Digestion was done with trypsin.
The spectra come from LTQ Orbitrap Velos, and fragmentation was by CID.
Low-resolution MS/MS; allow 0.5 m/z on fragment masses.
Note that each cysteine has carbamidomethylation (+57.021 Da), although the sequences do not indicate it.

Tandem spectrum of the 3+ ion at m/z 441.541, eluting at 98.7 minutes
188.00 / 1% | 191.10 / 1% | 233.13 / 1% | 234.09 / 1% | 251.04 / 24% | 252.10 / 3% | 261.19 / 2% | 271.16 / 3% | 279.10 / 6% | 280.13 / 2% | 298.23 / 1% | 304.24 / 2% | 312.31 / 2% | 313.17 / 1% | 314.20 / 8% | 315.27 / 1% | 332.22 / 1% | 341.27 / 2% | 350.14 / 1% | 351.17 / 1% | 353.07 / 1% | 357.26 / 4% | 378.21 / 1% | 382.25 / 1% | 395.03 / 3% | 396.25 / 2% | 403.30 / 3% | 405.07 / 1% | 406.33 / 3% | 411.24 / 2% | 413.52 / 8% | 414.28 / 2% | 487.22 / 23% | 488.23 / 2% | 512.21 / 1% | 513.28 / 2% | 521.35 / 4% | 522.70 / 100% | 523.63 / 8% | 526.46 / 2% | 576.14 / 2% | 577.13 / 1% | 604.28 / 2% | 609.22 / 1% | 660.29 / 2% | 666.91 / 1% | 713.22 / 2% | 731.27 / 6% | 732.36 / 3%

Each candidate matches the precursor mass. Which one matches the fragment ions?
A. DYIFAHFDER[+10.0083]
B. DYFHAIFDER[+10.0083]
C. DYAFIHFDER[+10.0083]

C - DYAFIHFDER[+10.0083].

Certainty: 99%
Fragment annotation:
314.20 y(2) +ER[+10.0083]
576.14 y(4) +FD
357.26 y(5)(2+) +H
487.22 y(7)(2+) +FI
522.70 y(8)(2+) +A
604.28 y(9)(2+) +Y
279.10 b(2) +DY
251.04 a(2)